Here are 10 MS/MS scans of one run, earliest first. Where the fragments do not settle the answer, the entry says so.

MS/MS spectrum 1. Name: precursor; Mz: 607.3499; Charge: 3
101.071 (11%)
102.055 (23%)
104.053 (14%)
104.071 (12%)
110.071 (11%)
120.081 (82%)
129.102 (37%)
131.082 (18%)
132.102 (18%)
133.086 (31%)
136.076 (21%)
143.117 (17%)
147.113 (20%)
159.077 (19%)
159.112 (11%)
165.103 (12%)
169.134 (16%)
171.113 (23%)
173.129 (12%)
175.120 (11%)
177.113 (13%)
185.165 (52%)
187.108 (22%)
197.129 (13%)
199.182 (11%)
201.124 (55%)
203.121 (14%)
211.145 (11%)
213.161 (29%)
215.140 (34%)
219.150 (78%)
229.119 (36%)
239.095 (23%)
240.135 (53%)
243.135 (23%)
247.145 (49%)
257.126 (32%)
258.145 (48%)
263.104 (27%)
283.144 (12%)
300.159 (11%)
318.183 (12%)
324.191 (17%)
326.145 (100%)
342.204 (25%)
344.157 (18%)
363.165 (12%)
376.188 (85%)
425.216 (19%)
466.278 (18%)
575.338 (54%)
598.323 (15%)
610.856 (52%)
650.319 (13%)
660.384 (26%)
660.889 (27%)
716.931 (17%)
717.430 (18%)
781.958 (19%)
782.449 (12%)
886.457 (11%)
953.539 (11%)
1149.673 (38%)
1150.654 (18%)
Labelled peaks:
- y10++, 575.338
- b3-H2O+, 240.135
- y11++, 610.856
- b3+, 258.145
- y10+, 1149.673
- y1-H2O+, 129.102
- y12++ M+1, 660.889
- y12++, 660.384
- internal VEI, 342.204
- imm E, 102.055
- y1+, 147.113
- b2+, 159.077
- a2+, 131.082
- y13++ M+1, 717.430
- internal VEI-H2O, 324.191
- y13++, 716.931
- y5+, 598.323
- imm H, 110.071
- y8+, 953.539
Putative peptide: GTVEIVAPVELIHKGEK selected as M+1, secure, 99%
Formula: C82H139N21O25; Order not shown by the fragments: G1-T2, P8-V9, E10-I12, H13-E16

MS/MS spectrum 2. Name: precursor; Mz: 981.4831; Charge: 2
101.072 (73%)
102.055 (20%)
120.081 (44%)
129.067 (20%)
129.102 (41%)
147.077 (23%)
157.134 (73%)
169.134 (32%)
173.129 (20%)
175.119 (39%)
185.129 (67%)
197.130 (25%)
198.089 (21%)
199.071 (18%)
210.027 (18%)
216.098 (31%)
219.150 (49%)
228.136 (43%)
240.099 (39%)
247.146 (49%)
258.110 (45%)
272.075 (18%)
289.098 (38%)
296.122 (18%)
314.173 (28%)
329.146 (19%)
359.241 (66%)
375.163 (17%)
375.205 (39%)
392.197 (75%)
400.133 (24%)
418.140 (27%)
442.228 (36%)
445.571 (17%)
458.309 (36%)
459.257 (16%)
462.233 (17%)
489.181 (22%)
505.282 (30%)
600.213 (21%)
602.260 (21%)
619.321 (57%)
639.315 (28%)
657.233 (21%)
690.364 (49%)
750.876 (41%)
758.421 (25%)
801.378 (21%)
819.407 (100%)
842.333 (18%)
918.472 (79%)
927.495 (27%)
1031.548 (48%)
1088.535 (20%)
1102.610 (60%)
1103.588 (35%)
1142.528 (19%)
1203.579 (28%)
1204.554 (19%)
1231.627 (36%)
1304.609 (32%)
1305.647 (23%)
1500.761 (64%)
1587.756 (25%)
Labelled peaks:
- y7+, 819.407
- y8+, 918.472
- y3+, 392.197
- imm Q, 101.072
- a2+, 157.134
- b2+, 185.129
- y10+, 1102.610
- y5+, 619.321
- y6+, 690.364
- y9+, 1031.548
- y1-H2O+, 129.102
- b4+, 442.228
- y11+, 1231.627
- y4+, 505.282
- b3+, 314.173
- internal EQC[Carbamidomethyl], 418.140
- internal C[Carbamidomethyl]QEA, 489.181
- y7-H2O+, 801.378
- b5+, 602.260
- imm E, 102.055
- internal QEA, 329.146
- b10+, 1142.528
- b7-NH3+, 842.333
- y3-NH3+, 375.163
Putative peptide: ALEQC[Carbamidomethyl]QEALVEANINMK selected as M+1, secure, 99%
Formula: C81H137N23O29S2; Order not shown by the fragments: A1-L2, N15-K17

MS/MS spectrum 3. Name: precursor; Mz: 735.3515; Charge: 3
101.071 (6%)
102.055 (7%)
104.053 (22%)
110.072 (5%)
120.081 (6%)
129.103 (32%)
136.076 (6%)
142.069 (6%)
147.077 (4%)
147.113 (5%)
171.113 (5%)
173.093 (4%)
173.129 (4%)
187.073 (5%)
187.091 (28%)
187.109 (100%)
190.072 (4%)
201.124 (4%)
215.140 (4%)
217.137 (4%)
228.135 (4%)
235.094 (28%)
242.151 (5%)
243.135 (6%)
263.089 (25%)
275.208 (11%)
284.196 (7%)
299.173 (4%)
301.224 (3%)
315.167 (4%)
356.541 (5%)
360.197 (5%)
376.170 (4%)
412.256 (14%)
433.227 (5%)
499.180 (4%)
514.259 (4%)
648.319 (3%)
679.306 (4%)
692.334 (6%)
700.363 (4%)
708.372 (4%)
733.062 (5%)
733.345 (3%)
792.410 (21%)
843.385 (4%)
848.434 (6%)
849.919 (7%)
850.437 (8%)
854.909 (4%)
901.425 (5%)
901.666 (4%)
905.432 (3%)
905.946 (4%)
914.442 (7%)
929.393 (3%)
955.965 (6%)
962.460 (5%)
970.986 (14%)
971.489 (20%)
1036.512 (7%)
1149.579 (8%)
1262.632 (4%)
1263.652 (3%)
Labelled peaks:
- y3-NH3++, 187.109
- y1-H2O+, 129.103
- a2+, 235.094
- b2+, 263.089
- imm M, 104.053
- y14++, 792.410
- y17++ M+1, 971.489
- y17++, 970.986
- y2+, 275.208
- y10+, 1149.579
- y16++, 914.442
- imm E, 102.055
- y15++, 849.919
- y18++, 1036.512
- y7+, 848.434
- internal LE, 243.135
- y17-NH3++, 962.460
- internal LG, 171.113
- y1+, 147.113
- imm H, 110.072
- b3+, 376.170
- internal IS-CO, 173.129
- y12++, 700.363
- internal IS, 201.124
- internal LE-CO, 215.140
- y5+, 648.319
- y16-H2O++, 905.432
Putative peptide: MMLEDPSHLGMISLEEDKK selected as M+1, secure, 99%
Formula: C93H155N23O32S3; Order not shown by the fragments: P6-S7, H8-L9, G10-I12, S13-L14, E15-D17

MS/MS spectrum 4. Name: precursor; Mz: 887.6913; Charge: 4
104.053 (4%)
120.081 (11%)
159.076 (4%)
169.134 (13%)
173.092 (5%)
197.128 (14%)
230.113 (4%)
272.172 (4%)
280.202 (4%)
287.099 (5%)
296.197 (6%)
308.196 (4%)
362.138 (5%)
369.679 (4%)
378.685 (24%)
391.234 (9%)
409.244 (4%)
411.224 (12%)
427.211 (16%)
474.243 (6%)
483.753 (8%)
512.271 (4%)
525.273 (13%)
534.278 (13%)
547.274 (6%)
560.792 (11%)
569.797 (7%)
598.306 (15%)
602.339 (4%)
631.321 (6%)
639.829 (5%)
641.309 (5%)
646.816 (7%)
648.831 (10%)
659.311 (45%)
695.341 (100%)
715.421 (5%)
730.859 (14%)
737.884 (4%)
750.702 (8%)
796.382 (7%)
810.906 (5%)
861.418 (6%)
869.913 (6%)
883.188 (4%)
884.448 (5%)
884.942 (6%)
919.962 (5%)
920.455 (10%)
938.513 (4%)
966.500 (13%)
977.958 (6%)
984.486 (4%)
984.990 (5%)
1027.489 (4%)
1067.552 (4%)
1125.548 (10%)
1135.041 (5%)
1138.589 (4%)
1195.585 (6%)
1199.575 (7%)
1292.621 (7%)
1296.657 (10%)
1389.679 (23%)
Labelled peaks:
- y13++, 695.341
- b6+, 659.311
- b7++, 378.685
- y13+, 1389.679
- b8++, 427.211
- b12++, 598.306
- internal PV, 197.128
- y14++, 730.859
- internal PV-CO, 169.134
- b9+, 966.500
- b10++, 534.278
- b10-H2O++, 525.273
- internal PVVD, 411.224
- imm F, 120.081
- b11-H2O++, 560.792
- b13+, 1296.657
- b13++, 648.831
- y21++, 1125.548
- y21+++, 750.702
- b9++, 483.753
- y12++, 646.816
- y15++, 796.382
- y12+, 1292.621
- b11++, 569.797
- y18++, 977.958
- a6+, 631.321
- y5+, 474.243
- internal PVV, 296.197
- y16++, 869.913
- internal TA, 173.092
- b13-H2O++, 639.829
- y7+, 715.421
- internal TAG, 230.113
- y19++, 1027.489
- internal PVVDT, 512.271
- internal PPIT, 409.244
- imm M, 104.053
- internal PPI, 308.196
- b10+, 1067.552
- b7-H2O++, 369.679
- b11+, 1138.589
- y6+, 602.339
- b15-H2O++, 737.884
- internal SA, 159.076
- a9+, 938.513
Putative peptide: QRSESAPPITAGTPVVDTFMAPPSYDDIKANGGR selected as M+2, secure, 98%
Formula: C153H241N43O52S; Order not shown by the fragments: Q1-A6, P14-V15, D17-T18, P23-D27, A30-R34

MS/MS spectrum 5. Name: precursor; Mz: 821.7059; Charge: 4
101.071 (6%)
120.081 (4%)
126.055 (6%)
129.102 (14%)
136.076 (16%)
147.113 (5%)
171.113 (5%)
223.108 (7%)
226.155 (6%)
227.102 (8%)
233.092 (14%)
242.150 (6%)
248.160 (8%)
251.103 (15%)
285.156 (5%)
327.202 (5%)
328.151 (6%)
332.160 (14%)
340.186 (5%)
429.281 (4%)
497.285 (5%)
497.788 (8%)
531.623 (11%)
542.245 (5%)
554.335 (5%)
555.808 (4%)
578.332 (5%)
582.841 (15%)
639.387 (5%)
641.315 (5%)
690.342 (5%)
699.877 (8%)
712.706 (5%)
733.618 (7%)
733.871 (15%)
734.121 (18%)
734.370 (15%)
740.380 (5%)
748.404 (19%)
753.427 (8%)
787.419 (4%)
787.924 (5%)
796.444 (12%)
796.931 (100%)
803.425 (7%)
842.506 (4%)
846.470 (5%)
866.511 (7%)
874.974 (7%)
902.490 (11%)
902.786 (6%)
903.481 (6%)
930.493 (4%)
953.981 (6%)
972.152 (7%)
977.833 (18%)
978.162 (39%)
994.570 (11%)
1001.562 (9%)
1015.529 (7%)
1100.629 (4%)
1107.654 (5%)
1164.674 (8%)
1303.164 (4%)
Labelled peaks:
- y15++, 796.931
- y14++, 748.404
- b11++, 582.841
- y1-H2O+, 129.102
- b15++, 796.444
- b9+, 994.570
- y15+++, 531.623
- y2+, 248.160
- b7+, 753.427
- y13++, 699.877
- internal PE, 227.102
- b11+, 1164.674
- b9++, 497.788
- b8+, 866.511
- y17++, 874.974
- y9+, 1015.529
- imm Q, 101.071
- internal LQ, 242.150
- internal KP, 226.155
- internal QGV, 285.156
- internal AV, 171.113
- y16++, 846.470
- internal PPPSAK, 578.332
- y1+, 147.113
- b10+, 1107.654
- b15-NH3++, 787.924
- b10++, 554.335
- b12++, 639.387
- y18-NH3++, 930.493
Putative peptide: SELRPAVLQLGLEQGVPPPSAKPEADELITK selected as M+1, probable, 90%
Formula: C146H244N38O47; Order not shown by the fragments: S1-V7, E13-Q14, P19-K22, P23-I29

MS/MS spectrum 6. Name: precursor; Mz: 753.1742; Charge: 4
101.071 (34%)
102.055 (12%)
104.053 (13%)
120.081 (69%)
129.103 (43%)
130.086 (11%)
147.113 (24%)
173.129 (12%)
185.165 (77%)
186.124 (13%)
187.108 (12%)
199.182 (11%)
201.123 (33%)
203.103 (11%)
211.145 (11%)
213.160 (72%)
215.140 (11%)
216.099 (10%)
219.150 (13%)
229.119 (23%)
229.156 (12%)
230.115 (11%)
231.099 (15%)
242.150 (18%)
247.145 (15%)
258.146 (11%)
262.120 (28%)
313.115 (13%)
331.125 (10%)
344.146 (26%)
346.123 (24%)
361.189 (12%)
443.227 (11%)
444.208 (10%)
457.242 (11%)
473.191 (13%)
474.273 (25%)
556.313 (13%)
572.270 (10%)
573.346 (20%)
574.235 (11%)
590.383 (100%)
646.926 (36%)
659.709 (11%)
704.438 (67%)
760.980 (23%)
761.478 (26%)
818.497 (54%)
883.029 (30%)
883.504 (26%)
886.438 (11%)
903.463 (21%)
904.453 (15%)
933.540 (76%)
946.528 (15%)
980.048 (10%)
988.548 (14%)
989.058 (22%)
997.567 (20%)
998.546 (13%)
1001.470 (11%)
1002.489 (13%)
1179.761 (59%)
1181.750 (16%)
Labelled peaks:
- y10++, 590.383
- a2+, 185.165
- y16++, 933.540
- b2+, 213.160
- imm F, 120.081
- y12++, 704.438
- y10+, 1179.761
- y14++, 818.497
- y1-H2O+, 129.103
- y11++, 646.926
- imm Q, 101.071
- internal DI-CO, 201.123
- internal FN, 262.120
- y13++ M+1, 761.478
- internal DID, 344.146
- b4+, 474.273
- y1+, 147.113
- internal TED, 346.123
- internal DI, 229.119
- y13++, 760.980
- y17-NH3++, 989.058
- y17++, 997.567
- b5+, 573.346
- internal QL, 242.150
- internal TE, 231.099
- b5-NH3+, 556.313
- internal EDID, 473.191
- imm E, 102.055
- internal FNV, 361.189
- internal QT, 230.115
- internal TE-CO, 203.103
- internal LT, 215.140
- internal IP, 211.145
- b4-NH3+, 457.242
- internal NSQL, 443.227
- y1-NH3+, 130.086
- internal SQ, 216.099
Putative peptide: VLFNVNSQLQTEDIDIPLTQIRPVKK selected as M+1, uncertain, 40%; or VLFNVN[Deamidated]SQLQTEDIDIPLTQIRPVKK, outside chance, 35%; or VLFNVNSQ[Deamidated]LQTEDIDIPLTQIRPVKK, outside chance, 15%
A deamidated peptide is hard to tell from a heavier isotope of the unmodified one.

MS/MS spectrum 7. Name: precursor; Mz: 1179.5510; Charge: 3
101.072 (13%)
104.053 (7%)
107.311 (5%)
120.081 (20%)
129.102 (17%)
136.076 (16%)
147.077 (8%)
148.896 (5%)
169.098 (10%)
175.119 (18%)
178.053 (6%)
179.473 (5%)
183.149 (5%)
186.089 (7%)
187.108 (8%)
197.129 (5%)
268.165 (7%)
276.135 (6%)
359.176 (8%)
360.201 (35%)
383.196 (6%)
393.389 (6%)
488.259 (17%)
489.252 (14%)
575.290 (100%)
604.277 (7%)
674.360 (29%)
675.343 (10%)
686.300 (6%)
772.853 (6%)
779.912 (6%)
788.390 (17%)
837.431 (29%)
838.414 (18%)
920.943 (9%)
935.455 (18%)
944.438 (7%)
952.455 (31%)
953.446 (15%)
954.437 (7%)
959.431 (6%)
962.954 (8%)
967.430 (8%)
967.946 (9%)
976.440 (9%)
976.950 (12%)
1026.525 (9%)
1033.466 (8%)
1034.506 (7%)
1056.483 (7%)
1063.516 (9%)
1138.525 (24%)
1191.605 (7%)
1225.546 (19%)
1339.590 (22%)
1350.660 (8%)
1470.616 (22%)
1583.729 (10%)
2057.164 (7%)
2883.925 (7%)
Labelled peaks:
- y5+, 575.290
- y3+, 360.201
- y8+, 952.455
- y6+, 674.360
- y7+, 837.431
- y9+, 1138.525
- y12+, 1470.616
- y11+, 1339.590
- imm F, 120.081
- y10+, 1225.546
- y1+, 175.119
- b9+, 935.455
- y4+, 488.259
- b8+, 788.390
- imm Y, 136.076
- b5+, 489.252
- imm Q, 101.072
- b20++ M+1, 976.950
- b2-NH3+, 169.098
- b14++, 675.343
- y13+, 1583.729
- b10+, 1063.516
- b20-NH3++, 967.946
- b20++, 976.440
- b20-H2O++, 967.430
- internal IMN, 359.176
- internal VS, 187.108
- imm M, 104.053
- b6+, 604.277
- b12+, 1191.605
- internal QG, 186.089
- internal FQ, 276.135
Putative peptide: GKGM[Oxidation]VDALFQGATGMGTQNAIMNSWDYVSQGQR selected as M+2, probable, 95%
Formula: C149H232N44O50S3; Order not shown by the fragments: G1-V5, A7-L8, G11-A12, T13-G14, M15-A20, G31-Q32

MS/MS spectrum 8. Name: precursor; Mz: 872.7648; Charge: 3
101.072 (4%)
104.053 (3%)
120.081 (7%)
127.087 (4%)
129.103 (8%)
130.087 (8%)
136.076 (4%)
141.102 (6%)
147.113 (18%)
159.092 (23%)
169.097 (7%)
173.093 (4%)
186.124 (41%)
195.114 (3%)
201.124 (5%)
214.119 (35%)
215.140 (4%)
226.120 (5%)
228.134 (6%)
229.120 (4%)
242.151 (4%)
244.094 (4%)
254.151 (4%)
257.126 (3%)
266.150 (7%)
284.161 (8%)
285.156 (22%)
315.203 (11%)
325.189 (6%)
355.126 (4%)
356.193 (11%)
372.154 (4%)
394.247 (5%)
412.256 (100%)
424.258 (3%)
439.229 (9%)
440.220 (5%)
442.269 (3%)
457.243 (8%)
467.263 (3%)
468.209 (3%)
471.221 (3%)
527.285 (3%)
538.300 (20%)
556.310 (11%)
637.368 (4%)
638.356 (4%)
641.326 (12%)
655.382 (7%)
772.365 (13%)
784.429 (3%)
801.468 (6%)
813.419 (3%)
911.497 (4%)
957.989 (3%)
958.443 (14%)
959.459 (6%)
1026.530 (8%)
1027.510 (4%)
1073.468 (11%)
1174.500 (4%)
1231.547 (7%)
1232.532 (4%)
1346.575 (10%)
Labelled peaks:
- y4+, 412.256
- a2+, 186.124
- b2+, 214.119
- imm W, 159.092
- b3+, 285.156
- b6-H2O+, 538.300
- y1+, 147.113
- y6+, 641.326
- b6+, 556.310
- y3+, 315.203
- b4+, 356.193
- b5-H2O+, 439.229
- y1-NH3+, 130.087
- b10+, 1026.530
- y1-H2O+, 129.103
- b5+, 457.243
- internal PA, 169.097
- b7+, 655.382
- internal PPA, 266.150
- internal PA-CO, 141.102
- internal VQ, 228.134
- y2-NH3+, 201.124
- y4-H2O+, 394.247
- b7-H2O+, 637.368
- internal AT, 173.093
- internal VAA, 242.151
- b7-NH3+, 638.356
- internal QD, 244.094
- internal DL, 229.120
- internal QQD, 372.154
- imm Q, 101.072
- b9+, 911.497
- internal VQQD, 471.221
- internal PP, 195.114
- y5+, 527.285
- internal QQ, 257.126
- imm M, 104.053
Putative peptide: NVAATVVQQDLLDGTDWM[Oxidation]NDPPAK selected as M+2, favoured, 75%; or NVAATVVQQDLLDGTDW[Oxidation]MNDPPAK selected as M+2, outside chance, 15%
Localization is not certain.

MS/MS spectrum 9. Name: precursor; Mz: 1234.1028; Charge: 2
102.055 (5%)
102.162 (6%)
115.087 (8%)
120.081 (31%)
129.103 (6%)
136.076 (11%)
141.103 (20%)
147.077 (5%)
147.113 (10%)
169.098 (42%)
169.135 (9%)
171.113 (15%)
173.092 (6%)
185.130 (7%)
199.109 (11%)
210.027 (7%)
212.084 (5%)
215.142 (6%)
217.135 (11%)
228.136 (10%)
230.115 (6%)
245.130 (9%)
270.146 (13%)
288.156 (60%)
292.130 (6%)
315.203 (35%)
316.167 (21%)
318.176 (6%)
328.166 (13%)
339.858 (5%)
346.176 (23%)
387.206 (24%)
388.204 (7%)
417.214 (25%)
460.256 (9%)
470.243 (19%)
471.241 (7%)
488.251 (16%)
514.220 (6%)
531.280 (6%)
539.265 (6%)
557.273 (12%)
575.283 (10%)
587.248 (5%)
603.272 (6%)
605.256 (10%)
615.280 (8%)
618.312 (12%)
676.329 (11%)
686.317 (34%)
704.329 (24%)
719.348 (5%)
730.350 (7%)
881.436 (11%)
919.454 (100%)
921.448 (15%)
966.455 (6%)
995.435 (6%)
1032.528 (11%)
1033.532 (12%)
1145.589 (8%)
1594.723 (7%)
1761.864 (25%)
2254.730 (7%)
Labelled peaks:
- y9+, 919.454
- internal PA, 169.098
- y3+, 315.203
- b7-H2O+, 686.317
- imm F, 120.081
- b4+, 417.214
- y17+, 1761.864
- b7+, 704.329
- internal PFAA, 387.206
- b3+, 346.176
- internal PFA, 316.167
- internal PA-CO, 141.103
- b5-H2O+, 470.243
- b5+, 488.251
- a2+, 171.113
- b3-H2O+, 328.166
- y6+, 618.312
- y10+ M+1, 1033.532
- b6-H2O+, 557.273
- b2+, 199.109
- internal PF-CO, 217.135
- y17++, 881.436
- y10+, 1032.528
- a7+, 676.329
- y1+, 147.113
- internal PGFSSE, 605.256
- b6+, 575.283
- internal PF, 245.130
- a5+, 460.256
- internal AAS, 230.115
- y5+, 531.280
- y1-H2O+, 129.103
- a3+, 318.176
- internal GFS, 292.130
- imm E, 102.055
Putative peptide: TPFAASEPAGFDELLPGFSSEPAK selected as M+2, secure, 99%
Formula: C113H165N25O37; Order not shown by the fragments: T1-P2, P8-L14, P16-F18, S20-E21, P22-A23

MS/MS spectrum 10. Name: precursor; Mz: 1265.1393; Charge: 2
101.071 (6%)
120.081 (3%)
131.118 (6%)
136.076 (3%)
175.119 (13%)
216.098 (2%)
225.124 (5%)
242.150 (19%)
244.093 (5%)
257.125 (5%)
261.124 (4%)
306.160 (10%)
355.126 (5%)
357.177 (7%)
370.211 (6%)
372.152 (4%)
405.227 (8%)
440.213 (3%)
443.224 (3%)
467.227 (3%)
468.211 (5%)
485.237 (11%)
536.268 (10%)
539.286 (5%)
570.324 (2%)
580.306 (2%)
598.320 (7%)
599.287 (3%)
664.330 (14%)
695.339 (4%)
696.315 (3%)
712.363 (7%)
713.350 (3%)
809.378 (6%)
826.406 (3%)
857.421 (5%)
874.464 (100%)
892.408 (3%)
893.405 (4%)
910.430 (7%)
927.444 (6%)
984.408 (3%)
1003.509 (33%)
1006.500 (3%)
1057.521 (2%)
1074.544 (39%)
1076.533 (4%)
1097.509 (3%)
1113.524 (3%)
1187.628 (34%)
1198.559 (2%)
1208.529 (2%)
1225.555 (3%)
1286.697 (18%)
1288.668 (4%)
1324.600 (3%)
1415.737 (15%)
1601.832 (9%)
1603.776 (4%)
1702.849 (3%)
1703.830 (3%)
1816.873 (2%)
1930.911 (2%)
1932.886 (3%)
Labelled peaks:
- y7+, 874.464
- y9+, 1074.544
- y10+, 1187.628
- y8+, 1003.509
- b2+, 242.150
- y11+, 1286.697
- y12+, 1415.737
- y5+, 664.330
- y1+, 175.119
- b4+, 485.237
- y2+, 306.160
- y4+, 536.268
- y13+, 1601.832
- y3+, 405.227
- internal QDL, 357.177
- b8-NH3+, 910.430
- b5+, 598.320
- b6+, 712.363
- b3+, 370.211
- b8+, 927.444
- imm Q, 101.071
- b7-NH3+, 809.378
- b4-NH3+, 468.211
- internal QD, 244.093
- b2-NH3+, 225.124
- internal QQ, 257.125
- internal QQD, 372.152
- b6-NH3+, 695.339
- b7+, 826.406
- y14+, 1702.849
- b9+, 1113.524
- internal LNNT, 443.224
- b4-H2O+, 467.227
- b10-NH3+, 1225.555
- b5-H2O+, 580.306
- a5+, 570.324
- internal NT, 216.098
- y9-NH3+, 1057.521
Putative peptide: LQQDLNNTWEVLAEPIQMVMR selected as M+1, secure, 99%
Formula: C110H178N30O34S2; Order not shown by the fragments: L1-Q2, P15-I16

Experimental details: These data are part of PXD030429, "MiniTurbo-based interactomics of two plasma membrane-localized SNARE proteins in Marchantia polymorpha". Sample source (organism): Marchantia polymorpha. Digestion of the proteins employed trypsin. Tandem mass spectra were obtained on Q Exactive by means of HCD fragmentation.